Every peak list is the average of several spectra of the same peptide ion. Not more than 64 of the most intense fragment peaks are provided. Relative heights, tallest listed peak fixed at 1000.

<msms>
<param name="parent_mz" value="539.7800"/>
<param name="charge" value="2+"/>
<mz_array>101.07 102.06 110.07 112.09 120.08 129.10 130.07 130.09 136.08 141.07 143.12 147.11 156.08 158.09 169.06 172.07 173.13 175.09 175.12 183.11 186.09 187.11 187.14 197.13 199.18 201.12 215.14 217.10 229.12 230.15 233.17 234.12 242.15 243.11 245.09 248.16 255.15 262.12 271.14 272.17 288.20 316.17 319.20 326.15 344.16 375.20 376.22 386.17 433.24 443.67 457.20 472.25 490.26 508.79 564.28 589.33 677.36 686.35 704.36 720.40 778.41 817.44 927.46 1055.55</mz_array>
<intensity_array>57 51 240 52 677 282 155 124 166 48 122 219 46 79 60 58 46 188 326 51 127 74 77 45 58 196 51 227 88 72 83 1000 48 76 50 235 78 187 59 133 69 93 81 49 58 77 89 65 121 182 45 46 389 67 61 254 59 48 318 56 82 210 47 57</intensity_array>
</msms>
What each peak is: y1 +K at 147.11, y2 +T at 248.16, y3 +A at 319.20, y4 +G at 376.22, y5 +G at 433.24, y6 +G at 490.26, y7 +V at 589.33, y8 +D at 704.36, y9 +L at 817.44, b2 +NF at 262.12, b3 +L at 375.20, y1-H2O at 129.10, y1-NH3 at 130.09, y2-H2O at 230.15, y6-H2O at 472.25, y8-H2O at 686.35, b2-NH3 at 245.09, a2 at 234.12, GGG internal at 172.07, GGA internal at 186.09, LD-CO internal at 201.12, LD internal at 229.12, GGGA internal at 243.11, VGGG internal at 271.14, imm F at 120.08
Leading candidate: NFLDVGGGATK 99%
Modified residues: none
Elemental formula: C47H75N13O16
Theoretical neutral mass: 1077.5455 Da
Matched intensity: 59%
Backbone bonds with an ion: 9 of 10
Taxon: Escherichia coli
Stretches of unproven order: N1-F2

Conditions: Sample organism: Escherichia coli. Fragmentation type: HCD.